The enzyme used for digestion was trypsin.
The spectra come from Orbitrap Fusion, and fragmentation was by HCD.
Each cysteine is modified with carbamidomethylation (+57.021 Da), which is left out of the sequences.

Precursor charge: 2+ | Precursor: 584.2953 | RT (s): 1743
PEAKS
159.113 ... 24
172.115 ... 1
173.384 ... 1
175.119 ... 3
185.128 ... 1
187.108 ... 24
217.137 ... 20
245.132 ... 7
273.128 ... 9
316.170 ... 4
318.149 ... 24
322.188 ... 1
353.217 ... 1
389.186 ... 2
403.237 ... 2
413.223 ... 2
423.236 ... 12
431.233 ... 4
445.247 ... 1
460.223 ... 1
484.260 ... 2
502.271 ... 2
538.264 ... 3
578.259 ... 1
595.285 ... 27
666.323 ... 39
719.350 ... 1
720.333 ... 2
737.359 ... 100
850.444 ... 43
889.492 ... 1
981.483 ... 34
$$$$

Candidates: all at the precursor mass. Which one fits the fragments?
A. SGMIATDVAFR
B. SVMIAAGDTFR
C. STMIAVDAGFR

Answer: B

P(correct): 0.99
Peak assignments:
y7+: 737.359
y8+: 850.444
y6+: 666.323
y9+: 981.483
y5+: 595.285
a2+: 159.113
b2+: 187.108
b3+: 318.149
MI-CO internal: 217.137
y3+: 423.236
MI internal: 245.132
b4+: 431.233
MIA internal: 316.170
y4+: 538.264
y1+: 175.119
a4+: 403.237
b5-H2O+: 484.260
b5+: 502.271
y7-NH3+: 720.333
b4-H2O+: 413.223
y5-NH3+: 578.259
y7-H2O+: 719.350
IA internal: 185.128
y2+: 322.188